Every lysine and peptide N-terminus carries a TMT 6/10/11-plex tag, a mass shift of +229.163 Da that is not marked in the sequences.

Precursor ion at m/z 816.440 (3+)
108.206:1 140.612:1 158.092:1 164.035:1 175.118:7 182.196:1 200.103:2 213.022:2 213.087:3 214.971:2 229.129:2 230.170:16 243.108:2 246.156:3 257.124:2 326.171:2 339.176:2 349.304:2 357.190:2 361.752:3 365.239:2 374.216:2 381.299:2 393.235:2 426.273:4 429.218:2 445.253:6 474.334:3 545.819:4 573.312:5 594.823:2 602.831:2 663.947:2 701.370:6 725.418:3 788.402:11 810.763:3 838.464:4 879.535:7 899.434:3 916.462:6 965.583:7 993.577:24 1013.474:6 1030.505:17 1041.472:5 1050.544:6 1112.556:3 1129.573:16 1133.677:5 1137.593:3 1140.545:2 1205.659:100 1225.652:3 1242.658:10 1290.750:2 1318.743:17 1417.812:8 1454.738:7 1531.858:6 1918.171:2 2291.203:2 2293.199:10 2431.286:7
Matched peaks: 158.092 -> y1-NH3, 175.118 -> y1, 200.103 -> QA internal, 213.087 -> PD internal, 229.129 -> y2-NH3, 230.170 -> whole tag, 243.108 -> NQ internal, 246.156 -> y2, 257.124 -> QQ internal, 326.171 -> PDI internal, 357.190 -> y3-NH3, 365.239 -> a1, 374.216 -> y3, 393.235 -> b1, 445.253 -> y4, 545.819 -> b5++, 573.312 -> y5, 594.823 -> b6-NH3++, 701.370 -> y6, 788.402 -> y7, 810.763 -> p-NH3+++, 879.535 -> b3, 899.434 -> y8-NH3, 916.462 -> y8, 965.583 -> a4, 993.577 -> b4, 1013.474 -> y9-NH3, 1030.505 -> y9, 1112.556 -> y10-NH3, 1129.573 -> y10, 1205.659 -> b6, 1242.658 -> y11, 1290.750 -> a7, 1318.743 -> b7, 1417.812 -> b8, 1454.738 -> y13, 1531.858 -> b9
Best match: YKENPDIVNQSQQAQAR, probability 99%
Modified residues: only the fixed ones; Explained intensity: 80%; Bond coverage: 15 of 16; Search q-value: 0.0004; Source protein: E3 ubiquitin-protein ligase ARIH2 (ARIH2, A0A8I3Q1C7); Protein positions: 341-357; Order not shown by the fragments: K2-E3

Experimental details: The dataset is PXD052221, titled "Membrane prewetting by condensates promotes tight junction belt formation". The sample derives from Canis lupus familiaris. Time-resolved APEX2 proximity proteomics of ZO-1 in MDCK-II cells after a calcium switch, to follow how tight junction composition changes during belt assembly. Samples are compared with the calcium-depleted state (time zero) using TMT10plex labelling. Sample conditions: strain: MDCK-II. Cleaved with trypsin. The mass spectrometer used for acquisition was Orbitrap Fusion Lumos.